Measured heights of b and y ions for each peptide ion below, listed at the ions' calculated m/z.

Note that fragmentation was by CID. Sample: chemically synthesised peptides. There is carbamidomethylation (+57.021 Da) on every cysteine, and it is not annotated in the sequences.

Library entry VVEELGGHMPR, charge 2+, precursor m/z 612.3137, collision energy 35
(199.144 7) b2,
(272.172 25) y2,
(327.661 1) y6^2,
(328.187 5) b3,
(384.203 6) y7^2,
(403.212 22) y3,
(411.211 1) b8^2,
(448.724 9) y8^2,
(457.229 17) b4,
(476.731 1) b9^2,
(513.245 48) y9^2,
(525.258 22) b10^2,
(540.271 12) y4,
(562.779 26) y10^2,
(570.313 9) b5,
(597.293 24) y5,
(627.335 2) b6,
(654.314 100) y6,
(684.356 3) b7,
(767.398 40) y7,
(821.415 24) b8,
(896.441 25) y8,
(952.456 32) b9,
(1025.483 44) y9,
(1049.508 2) b10

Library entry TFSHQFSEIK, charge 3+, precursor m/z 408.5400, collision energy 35
(147.113 2) y1,
(249.123 16) b2,
(260.197 15) y2,
(301.140 1) b5^2,
(374.674 2) b6^2,
(376.203 5) y6^2,
(444.732 2) y7^2,
(473.214 8) b4,
(476.271 3) y4,
(482.712 8) b8^2,
(488.248 100) y8^2,
(561.783 11) y9^2,
(623.340 2) y5,
(751.398 2) y6

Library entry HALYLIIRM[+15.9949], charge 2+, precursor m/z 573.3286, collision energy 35
(166.053 6) y1,
(209.103 63) b2,
(322.154 36) y2,
(435.238 19) y3,
(485.251 30) b4,
(490.806 40) b8^2,
(548.323 33) y4,
(598.335 22) b5,
(661.407 42) y5,
(711.419 15) b6,
(824.470 82) y6,
(937.554 100) y7,
(980.604 10) b8,
(1008.591 28) y8

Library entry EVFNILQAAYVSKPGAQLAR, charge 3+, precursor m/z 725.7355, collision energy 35
(356.709 3) y7^2,
(420.756 4) y8^2,
(464.272 4) y9^2,
(513.806 6) y10^2,
(558.336 3) y5,
(595.338 15) y11^2,
(603.314 5) b5,
(615.357 2) y6,
(630.857 9) y12^2,
(666.375 19) y13^2,
(712.410 18) y7,
(716.398 4) b6,
(730.404 3) y14^2,
(786.946 100) y15^2,
(809.435 6) b15^2,
(840.505 1) y8,
(843.489 15) y16^2,
(844.456 4) b7,
(900.510 19) y17^2,
(927.537 4) y9,
(974.044 31) y18^2,
(986.531 1) b9

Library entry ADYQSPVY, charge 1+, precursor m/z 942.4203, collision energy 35
(350.135 1) b3,
(378.202 42) y3,
(465.234 35) y4,
(478.193 3) b4,
(565.225 77) b5,
(593.293 5) y5,
(662.278 4) b6,
(756.356 9) y6,
(761.346 100) b7

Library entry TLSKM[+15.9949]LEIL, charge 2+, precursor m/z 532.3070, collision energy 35
(215.139 15) b2,
(245.186 17) y2,
(302.171 1) b3,
(374.229 3) y3,
(410.218 14) b7^2,
(425.241 1) y7^2,
(430.266 2) b4,
(466.760 100) b8^2,
(481.783 2) y8^2,
(487.313 1) y4,
(577.301 2) b5,
(690.385 10) b6,
(762.443 2) y6,
(819.428 59) b7,
(849.475 45) y7,
(932.512 24) b8

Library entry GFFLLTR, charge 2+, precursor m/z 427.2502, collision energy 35
(175.119 5) y1,
(205.097 37) b2,
(276.167 38) y2,
(325.205 38) y5^2,
(352.166 38) b3,
(389.251 66) y3,
(398.739 2) y6^2,
(465.250 45) b4,
(502.335 55) y4,
(578.334 32) b5,
(649.403 100) y5,
(679.381 10) b6

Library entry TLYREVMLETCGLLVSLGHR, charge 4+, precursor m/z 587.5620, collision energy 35
(215.139 4) b2,
(369.199 3) y3,
(371.206 1) y10^3,
(381.711 5) b6^2,
(404.889 2) y11^3,
(447.231 3) b7^2,
(447.780 5) y8^2,
(476.290 3) y9^2,
(482.283 2) y4,
(485.598 8) y13^3,
(503.773 6) b8^2,
(529.278 9) y14^3,
(556.306 6) y10^2,
(562.301 6) y15^3,
(568.294 9) b9^2,
(569.315 44) y5,
(606.830 10) y11^2,
(618.818 2) b10^2,
(657.349 2) y17^3,
(663.346 2) b5,
(668.384 1) y6,
(671.351 26) y12^2,
(698.834 2) b11^2,
(711.703 100) y18^3,
(727.344 2) b12^2,
(727.893 24) y13^2,
(749.398 2) y19^3,
(762.414 7) b6,
(781.468 10) y7,
(793.413 12) y14^2,
(893.455 7) b7,
(894.552 4) y8,
(1006.539 2) b8

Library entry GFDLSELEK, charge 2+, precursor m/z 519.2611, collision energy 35
(205.097 21) b2,
(276.155 4) y2,
(320.124 28) b3,
(389.239 5) y3,
(417.216 3) y7^2,
(433.208 26) b4,
(490.750 6) y8^2,
(605.314 66) y5,
(649.283 3) b6,
(718.398 37) y6,
(762.367 6) b7,
(833.425 100) y7,
(891.409 15) b8

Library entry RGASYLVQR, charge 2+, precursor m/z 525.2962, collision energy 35
(175.119 41) y1,
(268.135 14) b5^2,
(303.178 9) y2,
(402.246 9) y3,
(515.330 18) y4,
(535.262 23) b5,
(648.346 77) b6,
(678.393 14) y5,
(747.415 100) b7,
(765.425 14) y6,
(836.462 14) y7,
(875.473 91) b8,
(893.484 68) y8

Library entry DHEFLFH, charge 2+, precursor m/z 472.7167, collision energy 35
(156.077 46) y1,
(253.093 82) b2,
(265.106 1) b4^2,
(303.145 19) y2,
(321.648 2) b5^2,
(346.674 4) y5^2,
(382.136 62) b3,
(395.182 2) b6^2,
(415.203 100) y6^2,
(416.229 14) y3,
(529.204 9) b4,
(563.298 39) y4,
(642.288 24) b5,
(692.340 72) y5,
(789.357 52) b6,
(829.399 4) y6

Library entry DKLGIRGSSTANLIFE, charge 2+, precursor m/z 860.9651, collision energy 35
(295.129 4) y2,
(357.213 2) b3,
(408.213 3) y3,
(414.235 1) b4,
(508.280 1) b10^2,
(527.319 4) b5,
(543.799 2) b11^2,
(600.820 7) b12^2,
(635.340 3) y5,
(654.351 1) y12^2,
(657.362 46) b13^2,
(683.420 8) b6,
(706.377 3) y6,
(713.904 100) b14^2,
(739.404 6) y14^2,
(740.441 3) b7,
(787.438 67) b15^2,
(803.452 32) y15^2,
(807.425 2) y7,
(827.473 4) b8,
(914.505 3) b9,
(1015.553 5) b10,
(1086.590 9) b11,
(1194.611 5) y11,
(1200.633 8) b12,
(1307.695 1) y12,
(1313.717 8) b13,
(1364.717 5) y13,
(1426.801 8) b14,
(1477.801 2) y14

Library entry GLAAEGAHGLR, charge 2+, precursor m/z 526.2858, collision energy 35
(171.113 8) b2,
(175.119 6) y1,
(242.150 21) b3,
(288.203 5) y2,
(305.675 5) y6^2,
(313.187 10) b4,
(345.224 34) y3,
(370.196 9) y7^2,
(405.714 39) y8^2,
(441.233 100) y9^2,
(442.230 13) b5,
(482.283 36) y4,
(497.775 6) y10^2,
(499.251 5) b6,
(553.320 15) y5,
(570.288 6) b7,
(610.342 88) y6,
(707.347 27) b8,
(739.385 56) y7,
(764.369 4) b9,
(810.422 29) y8,
(877.453 12) b10,
(881.459 23) y9

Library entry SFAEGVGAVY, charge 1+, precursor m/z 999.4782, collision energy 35
(508.277 1) y5,
(565.298 4) y6,
(591.277 11) b6,
(648.299 3) b7,
(694.341 4) y7,
(719.336 33) b8,
(765.378 4) y8,
(818.404 100) b9